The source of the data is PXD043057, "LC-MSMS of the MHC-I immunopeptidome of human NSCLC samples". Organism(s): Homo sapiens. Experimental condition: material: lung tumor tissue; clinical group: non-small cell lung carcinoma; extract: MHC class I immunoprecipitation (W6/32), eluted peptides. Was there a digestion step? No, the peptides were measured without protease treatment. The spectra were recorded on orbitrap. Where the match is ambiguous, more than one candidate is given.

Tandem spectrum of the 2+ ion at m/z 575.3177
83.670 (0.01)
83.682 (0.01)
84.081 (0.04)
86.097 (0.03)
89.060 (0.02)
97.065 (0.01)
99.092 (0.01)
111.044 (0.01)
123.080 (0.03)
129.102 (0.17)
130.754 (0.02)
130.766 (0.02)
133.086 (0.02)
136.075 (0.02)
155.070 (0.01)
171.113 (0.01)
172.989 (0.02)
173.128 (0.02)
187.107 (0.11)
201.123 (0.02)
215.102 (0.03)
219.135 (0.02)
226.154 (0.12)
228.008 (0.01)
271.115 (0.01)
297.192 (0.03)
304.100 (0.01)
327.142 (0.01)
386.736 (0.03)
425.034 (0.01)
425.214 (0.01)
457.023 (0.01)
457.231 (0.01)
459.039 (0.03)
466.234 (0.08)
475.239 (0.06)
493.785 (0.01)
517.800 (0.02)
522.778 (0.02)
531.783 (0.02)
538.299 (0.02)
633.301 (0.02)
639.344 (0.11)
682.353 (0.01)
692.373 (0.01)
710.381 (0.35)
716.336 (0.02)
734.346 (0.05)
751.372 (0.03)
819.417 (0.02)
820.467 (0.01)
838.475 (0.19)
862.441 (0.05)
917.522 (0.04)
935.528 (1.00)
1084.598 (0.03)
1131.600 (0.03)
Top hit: DVPKATISRY - secure
Modifications: none
Elemental formula: C51H84N14O16
Theoretical neutral mass: 1148.6190 Da
Share of listed intensity explained: 69%
Bond coverage: 7 of 9
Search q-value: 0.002
Protein match: Sciellin (SCEL, O95171)
Taxon: Homo sapiens
Observed mass: 1148.621 Da
Peak identities:
mz,ion
935.528,y8
710.381,y6
838.475,y7
226.154,PK internal
639.344,y5
187.107,a2
917.522,y8-H2O
84.081,immonium K-NH3
86.097,immonium L/I
215.102,b2
297.192,PKA internal
201.123,IS internal
517.800,y9++
538.299,y4
173.128,IS-CO internal
136.075,immonium Y
425.214,y3
820.467,y7-H2O
692.373,y6-H2O